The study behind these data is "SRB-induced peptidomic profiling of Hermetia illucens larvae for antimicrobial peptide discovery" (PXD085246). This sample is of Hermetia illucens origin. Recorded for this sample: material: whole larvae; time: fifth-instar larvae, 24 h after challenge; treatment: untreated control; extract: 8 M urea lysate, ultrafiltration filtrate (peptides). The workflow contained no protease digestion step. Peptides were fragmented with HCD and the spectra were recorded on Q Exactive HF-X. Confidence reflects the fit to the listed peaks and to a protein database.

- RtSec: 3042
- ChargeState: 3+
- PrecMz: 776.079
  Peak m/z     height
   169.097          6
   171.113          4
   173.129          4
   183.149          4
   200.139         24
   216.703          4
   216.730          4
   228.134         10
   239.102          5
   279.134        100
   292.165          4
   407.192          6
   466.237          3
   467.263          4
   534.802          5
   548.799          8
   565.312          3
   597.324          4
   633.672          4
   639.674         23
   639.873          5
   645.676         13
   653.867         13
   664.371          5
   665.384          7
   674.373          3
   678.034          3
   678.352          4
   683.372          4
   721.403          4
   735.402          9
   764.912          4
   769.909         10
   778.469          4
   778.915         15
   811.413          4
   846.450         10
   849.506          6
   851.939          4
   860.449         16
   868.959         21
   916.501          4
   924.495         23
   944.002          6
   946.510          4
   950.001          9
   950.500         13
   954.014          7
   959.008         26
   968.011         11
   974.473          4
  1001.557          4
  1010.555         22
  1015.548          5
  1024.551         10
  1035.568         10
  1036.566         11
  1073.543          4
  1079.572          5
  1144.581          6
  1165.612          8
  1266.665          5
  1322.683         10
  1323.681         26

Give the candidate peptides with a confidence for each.
#1 VRRVYTASYPIYSYKSIPY (99%)

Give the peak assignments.
279.134 is y2; 292.165 is int(YK); 467.263 is b8^2; 548.799 is b9^2; 597.324 is b10^2; 653.867 is b11^2; 735.402 is b12^2; 769.909 is b13-H2O^2; 778.915 is b13^2; 851.939 is b14-NH3^2; 860.449 is b14^2; 916.501 is b8-NH3; 924.495 is b15^2; 959.008 is b16-H2O^2; 968.011 is b16^2; 1015.548 is b17-H2O^2; 1024.551 is b17^2; 1079.572 is b9-NH3